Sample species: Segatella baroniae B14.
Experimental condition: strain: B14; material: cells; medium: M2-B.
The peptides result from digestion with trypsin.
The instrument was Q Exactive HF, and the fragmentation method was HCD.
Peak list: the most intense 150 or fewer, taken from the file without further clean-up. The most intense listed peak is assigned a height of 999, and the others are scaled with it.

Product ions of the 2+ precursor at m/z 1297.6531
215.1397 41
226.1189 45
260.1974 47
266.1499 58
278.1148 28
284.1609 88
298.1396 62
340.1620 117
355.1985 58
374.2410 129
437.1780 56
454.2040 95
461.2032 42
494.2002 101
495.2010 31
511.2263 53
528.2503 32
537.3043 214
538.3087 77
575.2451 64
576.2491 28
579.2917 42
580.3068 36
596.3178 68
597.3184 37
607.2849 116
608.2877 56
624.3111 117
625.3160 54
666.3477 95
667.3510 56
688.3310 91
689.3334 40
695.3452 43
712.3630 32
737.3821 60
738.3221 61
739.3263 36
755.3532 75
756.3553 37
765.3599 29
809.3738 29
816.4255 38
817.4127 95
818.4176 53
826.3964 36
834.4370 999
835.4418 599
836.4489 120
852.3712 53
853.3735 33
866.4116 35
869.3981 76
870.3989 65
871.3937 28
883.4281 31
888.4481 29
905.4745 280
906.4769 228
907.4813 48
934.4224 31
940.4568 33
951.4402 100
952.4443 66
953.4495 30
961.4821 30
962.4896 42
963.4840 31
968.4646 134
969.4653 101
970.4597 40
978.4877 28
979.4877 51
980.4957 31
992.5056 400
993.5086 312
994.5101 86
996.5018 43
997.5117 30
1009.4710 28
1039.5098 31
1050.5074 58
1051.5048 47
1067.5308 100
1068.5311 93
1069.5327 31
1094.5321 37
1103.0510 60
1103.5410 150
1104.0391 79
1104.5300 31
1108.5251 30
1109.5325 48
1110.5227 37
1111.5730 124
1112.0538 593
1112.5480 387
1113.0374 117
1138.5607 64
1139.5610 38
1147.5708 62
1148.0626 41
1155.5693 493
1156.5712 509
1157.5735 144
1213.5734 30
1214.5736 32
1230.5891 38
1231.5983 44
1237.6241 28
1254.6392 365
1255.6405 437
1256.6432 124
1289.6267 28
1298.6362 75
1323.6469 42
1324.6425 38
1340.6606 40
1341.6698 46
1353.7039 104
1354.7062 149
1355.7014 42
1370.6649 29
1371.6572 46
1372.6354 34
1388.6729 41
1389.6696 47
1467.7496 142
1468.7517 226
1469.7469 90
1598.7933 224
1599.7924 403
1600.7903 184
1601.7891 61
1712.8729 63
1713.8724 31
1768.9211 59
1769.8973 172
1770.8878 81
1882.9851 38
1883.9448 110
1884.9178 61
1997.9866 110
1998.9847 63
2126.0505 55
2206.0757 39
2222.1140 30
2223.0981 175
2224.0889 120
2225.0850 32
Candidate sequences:
1. ITSAPGANNGIMNVVYSAPAEYNLK [confident]
PTMs: none
Monoisotopic mass: 2593.2846 Da
Precursor mass error: +2.7 ppm
Intensity explained: 60%
Backbone bonds with an ion: 17 of 24
Source protein: Putative membrane protein (PBR_2390, D8DUB4)
Position in protein: 420-444
Residues whose order the peaks leave open: I1-T2, S3-A4, P5-N8, N9-G10, L24-K25
Labelled peaks:
  215.1397 b2
  226.1189 int(APG)
  260.1974 y2
  278.1148 int(YN)
  284.1609 b3-H2O
  298.1396 int(PAE)
  340.1620 int(PGAN)
  355.1985 b4-H2O
  374.2410 y3
  454.2040 int(PGANN)
  461.2032 int(PAEY)
  511.2263 int(PGANNG)
  537.3043 y4
  538.3087 y4 iso1
  575.2451 int(PAEYN)
  576.2491 int(PAEYN) iso1
  580.3068 b7-H2O
  666.3477 y5
  667.3510 y5 iso1
  688.3310 int(PAEYNL)
  689.3334 int(PAEYNL) iso1
  712.3630 b8
  737.3821 y6
  809.3738 b9-NH3
  816.4255 y7-H2O
  817.4127 y7-NH3
  818.4176 y7-NH3 iso1
  834.4370 y7
  835.4418 y7 iso1
  836.4489 y7 iso2
  883.4281 b10
  888.4481 y8-NH3
  905.4745 y8
  906.4769 y8 iso1
  907.4813 y8 iso2
  979.4877 b11-NH3
  980.4957 b11-NH3 iso1
  992.5056 y9
  993.5086 y9 iso1
  994.5101 y9 iso2
  1109.5325 b12-H2O
  1155.5693 y10
  1156.5712 y10 iso1
  1157.5735 y10 iso2
  1254.6392 y11
  1255.6405 y11 iso1
  1256.6432 y11 iso2
  1323.6469 b14-NH3
  1324.6425 b14-NH3 iso1
  1340.6606 b14
  1341.6698 b14 iso1
  1353.7039 y12
  1354.7062 y12 iso1
  1355.7014 y12 iso2
  1467.7496 y13
  1468.7517 y13 iso1
  1469.7469 y13 iso2
  1598.7933 y14
  1599.7924 y14 iso1
  1600.7903 y14 iso2
  1601.7891 y14 iso3
  2222.1140 y21